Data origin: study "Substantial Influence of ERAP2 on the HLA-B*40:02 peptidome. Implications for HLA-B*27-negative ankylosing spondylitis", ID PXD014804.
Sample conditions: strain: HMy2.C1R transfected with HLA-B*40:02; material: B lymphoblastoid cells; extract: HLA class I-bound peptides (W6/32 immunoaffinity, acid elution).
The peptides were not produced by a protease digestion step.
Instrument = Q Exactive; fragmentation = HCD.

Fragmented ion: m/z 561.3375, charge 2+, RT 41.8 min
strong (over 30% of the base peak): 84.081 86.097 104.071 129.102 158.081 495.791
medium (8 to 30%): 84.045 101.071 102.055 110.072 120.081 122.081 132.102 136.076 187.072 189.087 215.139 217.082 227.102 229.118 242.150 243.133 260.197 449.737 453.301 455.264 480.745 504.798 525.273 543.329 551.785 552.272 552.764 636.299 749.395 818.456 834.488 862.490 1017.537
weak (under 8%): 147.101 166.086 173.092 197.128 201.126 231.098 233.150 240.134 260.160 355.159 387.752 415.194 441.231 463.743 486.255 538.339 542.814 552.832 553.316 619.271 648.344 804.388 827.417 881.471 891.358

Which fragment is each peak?
132.102 (y1 +L); 260.197 (y2 +K); 453.301 (y7++); 217.082 (b2 +SE); 648.344 (b5 +FRK); 749.395 (b6 +T); 495.791 (b8++ +IK); 189.087 (a2); 84.045 (immonium E-H2O); 84.081 (immonium K-NH3); 86.097 (immonium L/I); 102.055 (immonium E); 120.081 (immonium F)

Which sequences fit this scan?
SEFRKTIKL
Reliability: secure

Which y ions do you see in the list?
y1, y2 and y7.

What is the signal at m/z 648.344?
mz=648.344; ion=b5; description=the first 5 residues (SEFRK), charge 1+